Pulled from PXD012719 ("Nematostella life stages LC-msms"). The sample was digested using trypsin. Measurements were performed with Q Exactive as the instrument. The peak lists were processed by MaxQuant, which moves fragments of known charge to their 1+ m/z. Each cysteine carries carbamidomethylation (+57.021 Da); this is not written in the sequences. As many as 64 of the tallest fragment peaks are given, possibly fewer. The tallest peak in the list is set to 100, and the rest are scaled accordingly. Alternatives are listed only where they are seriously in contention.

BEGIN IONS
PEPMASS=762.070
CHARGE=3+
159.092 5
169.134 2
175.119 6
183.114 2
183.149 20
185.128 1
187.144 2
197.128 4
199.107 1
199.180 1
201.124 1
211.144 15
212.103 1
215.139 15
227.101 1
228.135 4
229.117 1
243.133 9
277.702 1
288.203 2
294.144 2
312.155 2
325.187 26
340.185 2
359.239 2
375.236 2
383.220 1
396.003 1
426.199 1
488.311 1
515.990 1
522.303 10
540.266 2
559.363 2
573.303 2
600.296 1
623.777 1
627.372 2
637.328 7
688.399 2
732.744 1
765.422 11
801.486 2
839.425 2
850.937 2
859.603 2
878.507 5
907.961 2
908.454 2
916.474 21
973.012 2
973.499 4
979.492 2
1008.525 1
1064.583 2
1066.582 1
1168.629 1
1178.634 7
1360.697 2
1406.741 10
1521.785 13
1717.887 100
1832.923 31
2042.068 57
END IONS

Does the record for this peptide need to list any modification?
No, there is none to report.

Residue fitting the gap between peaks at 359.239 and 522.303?
gap=163.064; residue=tyrosine (Y); residue mass=163.063

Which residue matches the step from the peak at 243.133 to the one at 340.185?
Observed 97.052, residue mass 97.053, matched to proline (P).

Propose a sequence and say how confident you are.
LEPLNPVDLDNWIKDYALR
How sure: 99%
Next best: none found

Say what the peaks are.
159.092,immonium W
169.134,internal PV-28
175.119,y_1
183.149,internal PL-28
185.128,internal AL
197.128,internal PV
199.107,internal EP-28
201.124,internal DL-28
211.144,internal PL
212.103,internal NP
215.139,a_2
227.101,internal EP
228.135,internal LN
229.117,internal DL
243.133,b_2
288.203,y_2
312.155,internal PVD
325.187,internal PLN
340.185,b_3
359.239,y_3
383.220,y_6^2
426.199,internal NPVD
522.303,y_4
540.266,internal PVDLD
637.328,y_5
765.422,y_6
850.937,y_14-17^2
878.507,y_7
907.961,y_15-17^2
916.474,y_15^2
973.012,y_16^2
1064.583,y_8
1178.634,y_9
1406.741,y_11
1521.785,y_12
1717.887,y_14
2042.068,y_17

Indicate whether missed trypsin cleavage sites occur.
Yes: after K14 (1 in all).

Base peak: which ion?
It is y_14 at m/z 1717.887: the last 14 residues (PVDLDNWIKDYALR), charge 1+.

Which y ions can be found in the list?
y1, y2, y3, y4, y5, y6, y7, y8, y9, y11, y12, y14, y15, y16 and y17.

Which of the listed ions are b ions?
b2 and b3.